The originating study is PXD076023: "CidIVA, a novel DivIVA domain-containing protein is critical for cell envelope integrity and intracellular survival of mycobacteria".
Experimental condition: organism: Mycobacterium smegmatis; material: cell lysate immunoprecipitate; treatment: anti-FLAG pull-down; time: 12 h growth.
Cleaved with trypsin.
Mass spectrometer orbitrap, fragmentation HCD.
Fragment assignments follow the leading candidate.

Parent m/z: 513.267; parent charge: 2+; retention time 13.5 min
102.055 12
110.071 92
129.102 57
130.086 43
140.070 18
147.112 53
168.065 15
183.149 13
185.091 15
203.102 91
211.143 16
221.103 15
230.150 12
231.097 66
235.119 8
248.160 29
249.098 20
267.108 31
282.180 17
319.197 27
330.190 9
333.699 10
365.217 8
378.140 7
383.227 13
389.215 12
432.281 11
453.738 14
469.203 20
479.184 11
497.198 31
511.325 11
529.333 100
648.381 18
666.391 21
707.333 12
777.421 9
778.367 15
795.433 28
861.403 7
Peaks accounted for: imm E at 102.055 | imm H at 110.071 | y1-H2O at 129.102 | y1-NH3 at 130.086 | y1 at 147.112 | int(PL-CO) at 183.149 | a2 at 203.102 | int(PL) at 211.143 | y2-H2O at 230.150 | b2 at 231.097 | int(HP) at 235.119 | y2 at 248.160 | int(Q[Deamidated]H) at 267.108 | int(PLA) at 282.180 | y3 at 319.197 | y6++ at 333.699 | int(PLAT) at 383.227 | y7-H2O++ at 389.215 | y4 at 432.281 | y8-H2O++ at 453.738 | a4 at 469.203 | b4-H2O at 479.184 | b4 at 497.198 | y5-H2O at 511.325 | y5 at 529.333 | y6-H2O at 648.381 | y6 at 666.391 | b6 at 707.333 | y7-H2O at 777.421 | b7 at 778.367 | y7 at 795.433 | b8-H2O at 861.403
Leading candidate: TEQ[Deamidated]HPLATK
Confidence: 0.99
PTMs: deamidation on Q3
Formula: C44H72N12O16
Calculated mass: 1024.5189 Da
Matched intensity: 89%
Bond coverage: 7 of 8
Measured neutral mass: 1024.519 Da